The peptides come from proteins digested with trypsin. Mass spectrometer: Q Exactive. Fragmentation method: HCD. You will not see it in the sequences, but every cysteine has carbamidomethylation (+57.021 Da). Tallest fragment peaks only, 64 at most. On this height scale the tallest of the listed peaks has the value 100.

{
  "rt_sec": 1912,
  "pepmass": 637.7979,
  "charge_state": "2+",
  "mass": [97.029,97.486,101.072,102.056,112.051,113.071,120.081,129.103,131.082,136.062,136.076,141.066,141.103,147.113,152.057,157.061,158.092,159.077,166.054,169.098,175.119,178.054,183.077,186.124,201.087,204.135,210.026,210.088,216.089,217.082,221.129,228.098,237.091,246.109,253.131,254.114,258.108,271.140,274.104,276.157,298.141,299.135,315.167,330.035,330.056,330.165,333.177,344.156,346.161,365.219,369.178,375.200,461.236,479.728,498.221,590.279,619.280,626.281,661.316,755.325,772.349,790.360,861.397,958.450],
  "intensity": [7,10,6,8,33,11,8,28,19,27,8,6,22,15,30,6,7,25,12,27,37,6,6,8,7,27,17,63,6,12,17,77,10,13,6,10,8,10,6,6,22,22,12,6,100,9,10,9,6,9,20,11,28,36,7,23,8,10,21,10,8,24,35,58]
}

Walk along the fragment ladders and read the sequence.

A precursor at m/z 637.7979 with charge 2+ means a neutral mass of 1273.581 Da.

Series: y; read from: C-terminus; start: water plus a proton (19.018):
y1 147.113: +128.095 = K
y2 204.135: +57.022 = G
y3 333.177: +129.042 = E
y? 461.236: +128.059 = tentatively Q, or A + G, order unknown
y? 590.279: +129.043 = E
y? 661.316: +71.037 = A
y? 790.360: +129.044 = E
y? 861.397: +71.037 = A
y? 958.450: +97.053 = P
Delta mass, final y ion to intact peptide (MH+): 316.14 = tentatively C(+57.02) + R, order unknown

b ladder, starting at 1.007 for a proton, read from the N-terminus:
b2 159.077: +158.070 = tentatively A + S, or G + T, order unknown
b3 246.109: +87.032 = S

Across the two ladders, b 246.109 to the complement of y 958.450: 71.04 = A

So far the sequence reads [158.070 Da]SAPAEAE[128.059 Da]EGK, with masses in place of the unread parts.

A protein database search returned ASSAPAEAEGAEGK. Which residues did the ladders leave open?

AS accounts for the 158.070 gap (calc. 158.069).
GA accounts for the 128.059 gap (calc. 128.059).
Its calculated mass is 1273.579 Da, and the precursor gives 1273.581.

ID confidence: 0.99
Ions assigned: y1+ = 147.113 | y2+ = 204.135 | y3+ = 333.177 | y5+ = 461.236 | y6+ = 590.279 | y7+ = 661.316 | y8+ = 790.360 | y9+ = 861.397 | y10+ = 958.450 | y10++ = 479.728 | b2+ = 159.077 | b3+ = 246.109 | y1-H2O+ = 129.103 | y2-H2O+ = 186.124 | y3-H2O+ = 315.167 | y8-H2O+ = 772.349 | b2-H2O+ = 141.066 | b3-H2O+ = 228.098 | b4-H2O+ = 299.135 | a2+ = 131.082 | int AEG = 258.108 | int PAE = 298.141 | int APAE = 369.178 | int PAEAE = 498.221 | Imm-E = 102.056